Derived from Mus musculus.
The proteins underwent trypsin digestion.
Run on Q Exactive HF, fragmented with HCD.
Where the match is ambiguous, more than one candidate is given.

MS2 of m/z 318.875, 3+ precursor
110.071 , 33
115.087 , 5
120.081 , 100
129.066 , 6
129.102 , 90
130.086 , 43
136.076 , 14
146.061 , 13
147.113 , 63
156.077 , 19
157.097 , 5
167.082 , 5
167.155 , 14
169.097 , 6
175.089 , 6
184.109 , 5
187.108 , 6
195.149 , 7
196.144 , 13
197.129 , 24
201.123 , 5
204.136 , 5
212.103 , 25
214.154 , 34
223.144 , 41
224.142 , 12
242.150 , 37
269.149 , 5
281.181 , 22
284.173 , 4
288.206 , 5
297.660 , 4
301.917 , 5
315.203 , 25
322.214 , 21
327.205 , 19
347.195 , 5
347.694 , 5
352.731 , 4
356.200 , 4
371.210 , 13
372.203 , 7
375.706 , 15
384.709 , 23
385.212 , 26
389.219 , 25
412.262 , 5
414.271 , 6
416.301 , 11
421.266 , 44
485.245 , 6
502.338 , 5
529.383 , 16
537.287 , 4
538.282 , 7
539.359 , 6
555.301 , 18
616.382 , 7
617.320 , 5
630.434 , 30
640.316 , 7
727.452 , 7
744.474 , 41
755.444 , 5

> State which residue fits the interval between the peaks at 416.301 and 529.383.
Difference 113.082, in line with leucine or isoleucine (L/I) (residue mass 113.084).

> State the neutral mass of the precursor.
953.603 Da, obtained as 3 × (m/z − 1.00728).

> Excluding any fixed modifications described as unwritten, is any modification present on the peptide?
Nope.

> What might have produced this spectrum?
LPNTLLRK
Assignment confidence: 0.99
Other candidates: n/a

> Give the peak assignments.
129.10,y1-H2O
147.11,y1
421.27,y7^2
130.09,y1-NH3
744.47,y6
630.43,y5
281.18,y7^3
529.38,y4
416.30,y3
727.45,y6-NH3
412.26,y7-H2O^2